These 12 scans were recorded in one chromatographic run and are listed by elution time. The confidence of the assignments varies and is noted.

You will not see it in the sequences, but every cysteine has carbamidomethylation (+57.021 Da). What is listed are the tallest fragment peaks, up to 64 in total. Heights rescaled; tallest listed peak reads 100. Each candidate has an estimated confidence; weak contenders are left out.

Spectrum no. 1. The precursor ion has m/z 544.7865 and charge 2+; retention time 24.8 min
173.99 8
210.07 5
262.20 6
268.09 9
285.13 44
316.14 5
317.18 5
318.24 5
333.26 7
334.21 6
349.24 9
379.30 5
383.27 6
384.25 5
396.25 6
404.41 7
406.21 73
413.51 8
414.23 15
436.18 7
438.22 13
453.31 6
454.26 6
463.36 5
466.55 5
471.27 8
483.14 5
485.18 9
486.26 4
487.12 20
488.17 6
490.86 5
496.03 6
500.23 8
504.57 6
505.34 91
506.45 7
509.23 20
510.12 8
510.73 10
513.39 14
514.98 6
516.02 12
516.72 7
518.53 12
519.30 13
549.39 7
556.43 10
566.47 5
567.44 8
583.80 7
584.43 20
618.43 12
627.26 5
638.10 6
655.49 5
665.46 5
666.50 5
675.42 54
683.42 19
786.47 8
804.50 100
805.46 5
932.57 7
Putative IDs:
* K[+27.9949]QEGIVGSSR, 90%
Modified residues: formylation on K1 | Monoisotopic mass: 1087.5622 Da | Precursor error: -3.4 ppm | Matched intensity: 60%
Ion assignments:
804.50 y8
505.34 y5
406.21 y4
675.42 y7
285.13 b2
584.43 b5
683.42 b6
414.23 b3
618.43 y6
349.24 y3
268.09 b2-NH3
471.27 b4
786.47 y8-H2O
506.45 y5 iso1
932.57 y9
262.20 y2
396.25 b3-H2O
453.31 b4-H2O
805.46 y8 iso1
665.46 b6-H2O

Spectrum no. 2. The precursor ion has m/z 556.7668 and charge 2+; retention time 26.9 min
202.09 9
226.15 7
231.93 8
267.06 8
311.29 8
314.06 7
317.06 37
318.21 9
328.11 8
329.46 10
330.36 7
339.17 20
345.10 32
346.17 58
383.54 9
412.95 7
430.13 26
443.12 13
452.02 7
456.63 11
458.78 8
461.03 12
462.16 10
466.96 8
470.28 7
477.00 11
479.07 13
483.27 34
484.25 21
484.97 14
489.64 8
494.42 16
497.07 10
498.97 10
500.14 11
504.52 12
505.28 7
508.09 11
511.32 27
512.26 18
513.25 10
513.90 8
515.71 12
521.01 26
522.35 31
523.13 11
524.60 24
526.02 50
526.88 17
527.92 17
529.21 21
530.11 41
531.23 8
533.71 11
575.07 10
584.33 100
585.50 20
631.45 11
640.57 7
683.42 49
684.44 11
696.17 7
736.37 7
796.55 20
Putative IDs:
* [+27.9949]-QCLVTHNGR, 90%
Modified residues: formylation on the N-terminus | Monoisotopic mass: 1111.5193 Da | Precursor error: -0.2 ppm | Matched intensity: 38%
Ion assignments:
584.33 y5
346.17 y3
683.42 y6
317.06 b2
483.27 y4
511.32 b4-H2O
430.13 b3
529.21 b4
585.50 y5 iso1
796.55 y7
684.44 y6 iso1
328.11 y3-H2O

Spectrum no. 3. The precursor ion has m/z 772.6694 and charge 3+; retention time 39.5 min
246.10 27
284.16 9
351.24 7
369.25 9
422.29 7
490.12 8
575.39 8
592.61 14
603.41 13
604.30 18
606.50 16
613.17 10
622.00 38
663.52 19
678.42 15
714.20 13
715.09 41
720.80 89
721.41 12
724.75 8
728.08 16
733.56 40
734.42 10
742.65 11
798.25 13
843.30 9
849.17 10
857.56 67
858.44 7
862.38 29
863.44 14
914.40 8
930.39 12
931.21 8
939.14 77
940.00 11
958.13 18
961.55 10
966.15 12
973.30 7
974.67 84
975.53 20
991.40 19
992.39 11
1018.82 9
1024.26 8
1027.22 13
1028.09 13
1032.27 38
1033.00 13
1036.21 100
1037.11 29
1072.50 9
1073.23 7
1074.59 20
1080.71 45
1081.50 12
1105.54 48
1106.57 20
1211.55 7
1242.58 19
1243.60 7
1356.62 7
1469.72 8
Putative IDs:
* [+27.9949]-KPDAYTEQLHNEEENEDAR, 75%
* K[+27.9949]PDAYTEQLHNEEENEDAR, 10%
The peaks do not settle the modification site.
Ion assignments (first sequence):
1036.21 b17²⁺
720.80 y18³⁺
974.67 y16²⁺
939.14 y15²⁺
857.56 y14²⁺
1105.54 y9
1080.71 y18²⁺
733.56 y6 or y12-H2O²⁺
1032.27 y17²⁺
622.00 y10²⁺
862.38 y7
246.10 y2 or y4²⁺
1106.57 y9 iso1
1074.59 b9
663.52 b11²⁺
991.40 y8
1242.58 y10
604.30 y5
728.08 b12²⁺
606.50 b10²⁺
678.42 y11²⁺
863.44 y7 iso1
603.41 b5
1027.22 b17-H2O²⁺
992.39 y8 iso1
742.65 y12²⁺
961.55 b8
369.25 b3
1243.60 y10 iso1
351.24 b3-H2O
973.30 y8-H2O
1211.55 b10
422.29 b4-H2O

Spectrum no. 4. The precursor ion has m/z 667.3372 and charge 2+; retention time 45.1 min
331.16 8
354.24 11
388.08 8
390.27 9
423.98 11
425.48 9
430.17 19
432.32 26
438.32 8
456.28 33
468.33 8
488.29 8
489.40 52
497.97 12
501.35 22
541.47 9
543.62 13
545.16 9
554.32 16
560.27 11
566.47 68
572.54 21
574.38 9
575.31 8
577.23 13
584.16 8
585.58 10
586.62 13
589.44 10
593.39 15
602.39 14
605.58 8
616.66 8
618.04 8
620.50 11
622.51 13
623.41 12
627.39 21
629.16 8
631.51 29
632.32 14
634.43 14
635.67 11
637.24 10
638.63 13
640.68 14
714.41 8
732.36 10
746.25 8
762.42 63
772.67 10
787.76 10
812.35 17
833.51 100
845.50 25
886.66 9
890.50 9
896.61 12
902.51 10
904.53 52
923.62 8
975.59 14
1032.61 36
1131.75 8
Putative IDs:
* AMVGAAACLGGVTR, 99%
Modified residues: only the fixed ones | Monoisotopic mass: 1332.6642 Da | Precursor error: -3.3 ppm | Matched intensity: 51% | Termini: one end was not made by the enzyme
Ion assignments:
833.51 y8
566.47 y12²⁺
762.42 y7
904.53 y9
489.40 y5
1032.61 y11
432.32 y4
845.50 b9
501.35 b6
430.17 b5
554.32 b7-H2O
975.59 y10
602.39 y6
902.51 b10
732.36 b8
1131.75 y12
488.29 y10²⁺
331.16 a4
714.41 b8-H2O

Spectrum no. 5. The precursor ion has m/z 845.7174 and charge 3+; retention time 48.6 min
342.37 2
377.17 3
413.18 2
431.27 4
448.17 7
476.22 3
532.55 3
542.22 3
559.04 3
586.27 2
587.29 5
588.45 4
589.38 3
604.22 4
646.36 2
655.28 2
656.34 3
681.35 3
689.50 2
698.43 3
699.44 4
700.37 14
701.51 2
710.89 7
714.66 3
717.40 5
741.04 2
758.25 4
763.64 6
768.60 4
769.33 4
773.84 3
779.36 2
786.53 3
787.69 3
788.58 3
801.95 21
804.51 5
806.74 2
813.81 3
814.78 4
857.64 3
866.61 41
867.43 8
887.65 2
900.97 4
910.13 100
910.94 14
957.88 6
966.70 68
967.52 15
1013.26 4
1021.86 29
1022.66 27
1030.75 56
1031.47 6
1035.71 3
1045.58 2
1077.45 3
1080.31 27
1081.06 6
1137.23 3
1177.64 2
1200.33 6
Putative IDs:
* FN[+0.9840]NVQLSPVDEDREETEEEVR, 60%
* FNN[+0.9840]VQLSPVDEDREETEEEVR, 35%
The peaks do not settle the modification site.
Ion assignments (first sequence):
910.13 y15²⁺
966.70 y16²⁺
1030.75 y17²⁺
866.61 y14²⁺
1021.86 y17-H2O²⁺ or y17-NH3²⁺
1080.31 y18²⁺
700.37 b6-NH3
710.89 y11²⁺
804.51 b7
587.29 b5-NH3
717.40 b6
604.22 b5
768.60 y12²⁺
1137.23 y19²⁺
476.22 b4
377.17 b3
586.27 b5-H2O
701.51 b6-NH3 iso1
646.36 y10²⁺

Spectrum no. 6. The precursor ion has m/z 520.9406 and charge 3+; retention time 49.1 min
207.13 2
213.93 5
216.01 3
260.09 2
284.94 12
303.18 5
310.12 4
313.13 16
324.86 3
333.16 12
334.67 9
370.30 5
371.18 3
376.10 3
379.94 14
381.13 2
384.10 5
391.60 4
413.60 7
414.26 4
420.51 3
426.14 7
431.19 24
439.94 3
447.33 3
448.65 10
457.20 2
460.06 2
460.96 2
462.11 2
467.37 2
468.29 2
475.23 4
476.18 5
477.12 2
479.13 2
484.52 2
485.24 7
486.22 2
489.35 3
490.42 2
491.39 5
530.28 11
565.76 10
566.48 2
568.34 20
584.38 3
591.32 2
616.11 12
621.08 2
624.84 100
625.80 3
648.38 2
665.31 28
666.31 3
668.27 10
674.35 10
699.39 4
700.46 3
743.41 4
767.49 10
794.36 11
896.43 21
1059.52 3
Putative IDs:
* [+27.9949]-ANVLNKVEYAQQR, 85%
Modified residues: formylation on the N-terminus | Monoisotopic mass: 1559.8056 Da | Precursor error: -3.6 ppm | Matched intensity: 67%
Ion assignments:
624.84 y10²⁺
665.31 y5
431.19 y3
896.43 b8
568.34 y9²⁺
313.13 b3
333.16 y5²⁺
530.28 b9²⁺
794.36 y6
565.76 b10²⁺
674.35 y11²⁺
448.65 b8²⁺
668.27 b6
767.49 b7
334.67 b6²⁺
485.24 y4-NH3
426.14 b4
303.18 y2
1059.52 b9
666.31 y5 iso1
447.33 y7²⁺
486.22 y4-NH3 iso1

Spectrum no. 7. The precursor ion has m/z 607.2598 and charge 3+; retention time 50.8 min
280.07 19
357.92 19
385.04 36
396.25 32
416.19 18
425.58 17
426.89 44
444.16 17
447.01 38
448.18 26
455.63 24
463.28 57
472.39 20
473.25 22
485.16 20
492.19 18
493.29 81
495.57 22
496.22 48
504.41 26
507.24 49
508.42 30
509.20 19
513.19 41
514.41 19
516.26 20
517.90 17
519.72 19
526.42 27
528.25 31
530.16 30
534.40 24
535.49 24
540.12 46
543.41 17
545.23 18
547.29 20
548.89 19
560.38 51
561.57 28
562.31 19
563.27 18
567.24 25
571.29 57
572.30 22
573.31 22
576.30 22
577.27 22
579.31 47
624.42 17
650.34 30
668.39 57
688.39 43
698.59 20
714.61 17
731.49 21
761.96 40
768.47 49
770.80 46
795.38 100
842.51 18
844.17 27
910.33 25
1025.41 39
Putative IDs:
* [+27.9949]-HMAQTANQDPASIM[+15.9949]FN, 80%
Ion assignments:
795.38 y7
668.39 b6
496.22 b4
540.12 y4
770.80 b14²⁺
426.89 y3
513.19 b9²⁺
1025.41 b9
650.34 b6-H2O
504.41 b9-H2O²⁺
910.33 y8 or b8
455.63 b8²⁺
280.07 y2

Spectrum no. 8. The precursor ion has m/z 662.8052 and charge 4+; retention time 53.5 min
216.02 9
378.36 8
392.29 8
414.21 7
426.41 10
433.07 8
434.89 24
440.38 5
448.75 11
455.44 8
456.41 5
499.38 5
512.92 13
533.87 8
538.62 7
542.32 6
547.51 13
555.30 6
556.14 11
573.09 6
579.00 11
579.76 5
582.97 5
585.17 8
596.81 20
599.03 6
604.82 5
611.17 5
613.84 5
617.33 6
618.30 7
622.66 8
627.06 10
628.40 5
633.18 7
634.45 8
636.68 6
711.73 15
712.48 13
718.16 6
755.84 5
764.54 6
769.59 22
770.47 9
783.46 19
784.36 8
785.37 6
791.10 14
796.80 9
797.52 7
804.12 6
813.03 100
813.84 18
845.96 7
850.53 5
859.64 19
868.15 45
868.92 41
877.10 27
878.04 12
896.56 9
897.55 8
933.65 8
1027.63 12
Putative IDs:
* LFGHSQLLQSDDDVGDHQPFANAH, 99%
Modified residues: none | Monoisotopic mass: 2647.2051 Da | Precursor error: -5.1 ppm | Matched intensity: 44% | Termini: one end was not made by the enzyme
Ion assignments:
813.03 y15²⁺
868.15 y16-H2O²⁺
877.10 y16²⁺
769.59 y14²⁺ or b14-H2O²⁺
596.81 y11²⁺
783.46 b7
711.73 y13²⁺
512.92 b9²⁺
547.51 y10²⁺ or b10-H2O²⁺
448.75 b8²⁺
796.80 y22³⁺
896.56 b8
455.44 b4
392.29 b7²⁺
585.17 y16³⁺
613.84 b11²⁺

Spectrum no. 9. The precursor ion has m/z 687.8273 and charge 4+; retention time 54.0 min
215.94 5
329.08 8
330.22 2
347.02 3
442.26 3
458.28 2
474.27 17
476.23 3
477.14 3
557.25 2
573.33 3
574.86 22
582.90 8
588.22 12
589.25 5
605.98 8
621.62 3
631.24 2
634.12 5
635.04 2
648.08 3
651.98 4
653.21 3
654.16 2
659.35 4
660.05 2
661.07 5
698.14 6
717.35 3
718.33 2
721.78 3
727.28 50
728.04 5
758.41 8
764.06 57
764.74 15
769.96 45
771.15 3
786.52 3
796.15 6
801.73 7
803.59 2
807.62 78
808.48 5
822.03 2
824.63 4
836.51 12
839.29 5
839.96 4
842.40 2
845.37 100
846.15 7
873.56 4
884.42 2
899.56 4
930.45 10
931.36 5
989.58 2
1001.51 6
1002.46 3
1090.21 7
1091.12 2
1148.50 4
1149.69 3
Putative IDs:
* SQLLQSDDDVGDHQPFANAHDVLAR, 99%
Modified residues: none | Monoisotopic mass: 2747.2899 Da | Precursor error: -3.6 ppm | Matched intensity: 52% | Termini: one end was not made by the enzyme
Ion assignments:
845.37 y23³⁺
807.62 y22³⁺
727.28 y20³⁺
769.96 b14²⁺ or y21³⁺
764.74 b21³⁺
329.08 b3
758.41 b21-H2O³⁺
1090.21 y20²⁺
824.63 y15²⁺
573.33 y5
442.26 b4
458.28 y4

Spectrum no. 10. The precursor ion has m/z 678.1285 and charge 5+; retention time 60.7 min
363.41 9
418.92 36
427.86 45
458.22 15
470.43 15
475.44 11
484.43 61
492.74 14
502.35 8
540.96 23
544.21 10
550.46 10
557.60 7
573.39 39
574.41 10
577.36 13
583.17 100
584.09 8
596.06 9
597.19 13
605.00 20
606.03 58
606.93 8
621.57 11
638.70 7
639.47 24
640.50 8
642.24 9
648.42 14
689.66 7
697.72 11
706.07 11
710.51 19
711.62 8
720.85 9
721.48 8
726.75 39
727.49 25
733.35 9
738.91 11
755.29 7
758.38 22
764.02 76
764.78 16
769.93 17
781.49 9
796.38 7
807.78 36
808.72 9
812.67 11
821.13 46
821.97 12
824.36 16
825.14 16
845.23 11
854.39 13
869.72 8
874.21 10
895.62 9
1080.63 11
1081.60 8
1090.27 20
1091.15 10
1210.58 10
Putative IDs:
* [+27.9949]-RLFGHSQLLQSDDDVGDHQPFANAHDVLAR, 85%
Modified residues: formylation on the N-terminus | Monoisotopic mass: 3385.6188 Da | Precursor error: -3.7 ppm | Matched intensity: 55%
Ion assignments:
583.17 y16³⁺
484.43 b8²⁺ or b4-H2O
606.03 y11²⁺
821.13 b14²⁺
427.86 b7²⁺
726.75 b19³⁺
573.39 y5
807.78 y22³⁺ or b21³⁺
639.47 b5
540.96 b9²⁺
1090.27 y20²⁺
605.00 b10²⁺
710.51 y6
824.36 y15²⁺
648.42 b11²⁺
706.07 b12²⁺
874.21 y16²⁺
574.41 y5 iso1
1210.58 y22²⁺ or y11
895.62 y8
781.49 y7
502.35 b4
711.62 y6 iso1
640.50 b5 iso1
557.60 y10²⁺

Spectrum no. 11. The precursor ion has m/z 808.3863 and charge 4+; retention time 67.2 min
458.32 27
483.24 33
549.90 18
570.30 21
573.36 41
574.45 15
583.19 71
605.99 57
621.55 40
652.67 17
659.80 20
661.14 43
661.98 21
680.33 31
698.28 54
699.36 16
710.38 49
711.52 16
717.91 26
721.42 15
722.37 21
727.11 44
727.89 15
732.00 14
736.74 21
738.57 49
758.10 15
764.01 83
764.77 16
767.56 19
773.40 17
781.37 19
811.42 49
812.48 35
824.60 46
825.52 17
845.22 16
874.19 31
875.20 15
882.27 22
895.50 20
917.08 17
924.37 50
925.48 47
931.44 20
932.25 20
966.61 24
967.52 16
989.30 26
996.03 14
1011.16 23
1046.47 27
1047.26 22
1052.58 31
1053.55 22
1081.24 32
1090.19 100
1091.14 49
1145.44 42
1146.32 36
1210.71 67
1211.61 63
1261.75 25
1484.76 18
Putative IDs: no peptide assigned

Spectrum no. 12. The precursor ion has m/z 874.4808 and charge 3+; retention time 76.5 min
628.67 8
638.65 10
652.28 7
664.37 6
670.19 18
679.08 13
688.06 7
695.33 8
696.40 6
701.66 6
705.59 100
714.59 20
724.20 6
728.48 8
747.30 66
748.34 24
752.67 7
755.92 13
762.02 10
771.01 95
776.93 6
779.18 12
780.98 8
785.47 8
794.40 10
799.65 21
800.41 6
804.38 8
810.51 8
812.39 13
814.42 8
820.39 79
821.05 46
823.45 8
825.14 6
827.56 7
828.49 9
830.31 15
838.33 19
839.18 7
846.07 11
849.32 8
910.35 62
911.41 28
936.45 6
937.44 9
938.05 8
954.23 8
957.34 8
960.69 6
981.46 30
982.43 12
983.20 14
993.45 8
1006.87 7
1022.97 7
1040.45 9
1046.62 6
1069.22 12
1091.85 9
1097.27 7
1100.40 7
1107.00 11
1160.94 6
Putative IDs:
* YPVLEVIAVTAVTAIVAYPNPYTR selected as M+1, 60%
Ion assignments:
705.59 b14-H2O²⁺
771.01 b15²⁺
820.39 b16²⁺
747.30 y6
910.35 y7
981.46 y8
911.41 y7 iso1
748.34 y6 iso1
714.59 b14²⁺
679.08 b13²⁺
982.43 y8 iso1
762.02 b15-H2O²⁺
937.44 b18²⁺
1091.85 b21²⁺
628.67 b12²⁺
814.42 b7
960.69 y18²⁺

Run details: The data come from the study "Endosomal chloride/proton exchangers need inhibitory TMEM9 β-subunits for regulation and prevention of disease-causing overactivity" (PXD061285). The specimen is from Mus musculus. The study asks which proteins assemble with the endosomal chloride/proton exchangers ClC-3, ClC-4 and ClC-5, and identifies TMEM9 and TMEM9B as their beta-subunits. Membranes from mouse brains of several genotypes (wild type, transgenic Venus-ClC-3, TMEM9 or TMEM9B knockout) were solubilized and affinity-purified with several antibodies against TMEM9, TMEM9B or GFP, with control IgG as negative control, followed by mass spectrometry. The proteins underwent trypsin digestion. Mass spectrometer: LTQ Orbitrap Elite. Fragmentation method: CID. Expect fragment mass errors of up to 0.5 m/z.